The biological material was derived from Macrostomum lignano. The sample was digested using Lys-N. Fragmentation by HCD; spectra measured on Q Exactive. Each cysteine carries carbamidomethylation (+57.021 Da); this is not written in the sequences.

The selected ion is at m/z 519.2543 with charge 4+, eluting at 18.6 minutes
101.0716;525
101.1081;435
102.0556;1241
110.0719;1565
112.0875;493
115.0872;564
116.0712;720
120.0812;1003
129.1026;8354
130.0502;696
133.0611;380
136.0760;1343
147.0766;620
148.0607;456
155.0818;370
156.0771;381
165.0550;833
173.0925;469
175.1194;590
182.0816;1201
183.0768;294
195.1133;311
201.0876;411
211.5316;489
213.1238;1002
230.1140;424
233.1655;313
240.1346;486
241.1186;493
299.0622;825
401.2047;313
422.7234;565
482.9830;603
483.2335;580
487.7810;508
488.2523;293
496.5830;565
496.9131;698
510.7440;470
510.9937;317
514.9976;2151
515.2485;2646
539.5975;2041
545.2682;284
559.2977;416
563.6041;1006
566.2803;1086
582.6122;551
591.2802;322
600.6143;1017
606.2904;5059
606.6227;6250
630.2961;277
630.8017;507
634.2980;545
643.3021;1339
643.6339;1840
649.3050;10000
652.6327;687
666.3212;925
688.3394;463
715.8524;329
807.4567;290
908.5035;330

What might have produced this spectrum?
KEAEERAESAEREAANRQ (99%)

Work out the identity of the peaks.
y1 (147.08) | y5 (559.30) | y6 (688.34) | y7^2 (422.72) | y10^2 (566.28) | y11^2 (630.80) | y12^2 (666.32) | y13^3 (496.58) | y14^3 (539.60) | y15^3 (582.61) | y16^3 (606.29) | y17^3 (649.31) | b16^3 (591.28) | y1-17 (130.05) | b2-18 (240.13) | b2-17 (241.12) | a1 (101.11) | precursor-17^4 (515.00) | imm Q (101.07) | imm E (102.06) | imm R-17 (112.09) | y13^3 iso1 (496.91) | precursor-17^4 iso1 (515.25) | y16^3 iso1 (606.62)